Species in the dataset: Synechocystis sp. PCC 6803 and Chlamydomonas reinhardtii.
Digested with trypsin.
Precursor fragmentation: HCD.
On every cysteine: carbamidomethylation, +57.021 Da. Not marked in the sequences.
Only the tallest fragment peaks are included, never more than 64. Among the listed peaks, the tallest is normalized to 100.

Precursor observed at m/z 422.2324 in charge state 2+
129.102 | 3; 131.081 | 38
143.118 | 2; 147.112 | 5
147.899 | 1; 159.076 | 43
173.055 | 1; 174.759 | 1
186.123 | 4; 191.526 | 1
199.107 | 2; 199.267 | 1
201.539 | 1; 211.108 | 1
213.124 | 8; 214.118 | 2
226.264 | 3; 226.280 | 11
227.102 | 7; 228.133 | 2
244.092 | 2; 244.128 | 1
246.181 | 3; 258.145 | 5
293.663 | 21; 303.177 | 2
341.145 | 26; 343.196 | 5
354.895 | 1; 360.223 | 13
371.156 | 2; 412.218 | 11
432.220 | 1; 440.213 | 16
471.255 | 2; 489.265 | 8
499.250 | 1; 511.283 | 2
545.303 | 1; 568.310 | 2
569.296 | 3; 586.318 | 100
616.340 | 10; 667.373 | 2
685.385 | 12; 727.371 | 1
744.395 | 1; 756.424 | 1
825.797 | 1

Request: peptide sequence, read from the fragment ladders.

The precursor sits at m/z 422.2324 with charge 2+, so the neutral mass is 842.450 Da.

Start at 19.018 (water plus a proton) and follow the y series from the C-terminus:
y1 147.112: +128.094 = K
y2 246.181: +99.069 = V
y3 360.223: +114.042 = N
y4 489.265: +129.042 = E
y5 586.318: +97.053 = P
y6 685.385: +99.067 = V
y7 756.424: +71.039 = A
Spacing between the final y ion and MH+: 87.03 = S

From a start of one proton (1.007), the b ions read from the N-terminal end:
b2 159.076: +158.069 = possibly A + S, or G + T
b3 258.145: +99.069 = V

Record: peptide SAVPENVK, matched; mass 842.450 Da, calculated.

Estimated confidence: 99%
Annotated peaks: [(129.102, "y1-H2O"), (131.081, "a2"), (147.112, "y1"), (159.076, "b2"), (186.123, "internal NV-CO"), (199.107, "internal PE-CO"), (214.118, "internal NV"), (227.102, "internal PE"), (244.092, "internal EN"), (246.181, "y2"), (258.145, "b3"), (293.663, "y5++"), (341.145, "internal PEN"), (343.196, "y6++"), (360.223, "y3"), (440.213, "internal VPEN"), (471.255, "y4-H2O"), (489.265, "y4"), (568.310, "y5-H2O"), (569.296, "y5-NH3"), (586.318, "y5"), (667.373, "y6-H2O"), (685.385, "y6"), (756.424, "y7")]